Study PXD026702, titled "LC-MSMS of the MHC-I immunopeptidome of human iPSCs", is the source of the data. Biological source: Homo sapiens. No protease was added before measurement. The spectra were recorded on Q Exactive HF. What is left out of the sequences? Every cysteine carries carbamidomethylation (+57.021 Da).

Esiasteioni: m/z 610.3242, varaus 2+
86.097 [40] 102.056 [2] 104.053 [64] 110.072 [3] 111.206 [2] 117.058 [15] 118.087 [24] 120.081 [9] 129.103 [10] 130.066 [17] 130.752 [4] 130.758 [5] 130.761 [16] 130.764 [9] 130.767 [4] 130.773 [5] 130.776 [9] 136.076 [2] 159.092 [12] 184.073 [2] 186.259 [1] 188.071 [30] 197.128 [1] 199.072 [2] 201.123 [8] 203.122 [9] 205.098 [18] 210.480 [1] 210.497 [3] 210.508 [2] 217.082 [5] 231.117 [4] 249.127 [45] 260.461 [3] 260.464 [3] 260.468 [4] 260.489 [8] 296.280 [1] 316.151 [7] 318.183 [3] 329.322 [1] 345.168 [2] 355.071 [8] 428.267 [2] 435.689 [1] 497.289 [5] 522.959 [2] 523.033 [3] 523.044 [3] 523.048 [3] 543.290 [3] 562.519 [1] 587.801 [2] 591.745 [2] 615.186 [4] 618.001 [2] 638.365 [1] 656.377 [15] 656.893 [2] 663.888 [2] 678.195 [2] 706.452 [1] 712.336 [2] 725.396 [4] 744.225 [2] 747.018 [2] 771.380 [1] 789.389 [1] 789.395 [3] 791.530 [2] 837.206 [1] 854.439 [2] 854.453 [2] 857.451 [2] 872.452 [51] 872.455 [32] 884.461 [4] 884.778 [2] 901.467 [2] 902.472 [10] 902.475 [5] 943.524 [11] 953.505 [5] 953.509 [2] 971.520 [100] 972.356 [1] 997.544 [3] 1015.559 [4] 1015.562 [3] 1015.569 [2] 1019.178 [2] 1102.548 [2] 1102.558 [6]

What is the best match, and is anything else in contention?
KLWDISEVMV, probability 0.99

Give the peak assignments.
118.087 [y1], 249.127 [y2], 428.267 [b3], 543.290 [b4], 656.377 [b5], 872.452 [b7], 971.520 [b8], 1102.558 [b9], 231.117 [y2-H2O], 638.365 [b5-H2O], 725.396 [b6-H2O], 854.439 [b7-H2O], 953.509 [b8-H2O], 943.524 [a8], 199.072 [int SE-H2O], 201.123 [int IS], 217.082 [int SE], 316.151 [int DIS], 86.097 [Imm-L/I], 102.056 [Imm-E], 104.053 [Imm-M], 159.092 [Imm-W]

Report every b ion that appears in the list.
b3, b4, b5, b7, b8 and b9.

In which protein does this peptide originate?
Retinol dehydrogenase 14 (RDH14, Q9HBH5), residues 323 to 332.